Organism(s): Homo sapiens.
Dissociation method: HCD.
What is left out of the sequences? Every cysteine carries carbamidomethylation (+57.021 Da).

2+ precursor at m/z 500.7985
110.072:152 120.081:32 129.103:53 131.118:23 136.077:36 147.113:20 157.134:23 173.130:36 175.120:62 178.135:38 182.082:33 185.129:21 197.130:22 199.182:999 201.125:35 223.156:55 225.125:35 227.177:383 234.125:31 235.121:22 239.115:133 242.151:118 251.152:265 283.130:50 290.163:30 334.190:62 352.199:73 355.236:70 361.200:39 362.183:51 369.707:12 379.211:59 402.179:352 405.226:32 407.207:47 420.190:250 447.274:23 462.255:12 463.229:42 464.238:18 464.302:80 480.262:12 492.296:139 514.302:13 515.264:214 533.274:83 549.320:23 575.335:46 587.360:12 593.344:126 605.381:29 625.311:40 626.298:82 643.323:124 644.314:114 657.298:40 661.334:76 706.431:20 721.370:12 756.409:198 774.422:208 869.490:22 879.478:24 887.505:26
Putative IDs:
1. LLIQLHTY (confidence 0.99)
Formula: C48H77N11O12 | Precursor mass error: +7.1 ppm | Matched intensity: 75% | Cleavages seen: 7 of 7 | Protein's organism: Homo sapiens | Neutral mass: 999.582 Da | Residues whose order the peaks leave open: none
Fragment annotation: a(2) (199.18), b(2) (227.18), y(3)-H2O (402.18), LH internal (251.15), y(3) (420.19), y(4)-H2O (515.26), y(6) (774.42), y(6)-H2O (756.41), imm(H) (110.07), IQLH internal (492.30), HT internal (239.12), y(5)-H2O (643.32), IQ internal (242.15), y(4) (533.27), y(5) (661.33), LHT internal (352.20), LIQ internal (355.24), LHT-H2O internal (334.19), QLH internal (379.21), LH-CO internal (223.16), y(2) (283.13), imm(Y) (136.08), y(1) (182.08), y(7) (887.51), y(7)-H2O (869.49), QLHT internal (480.26)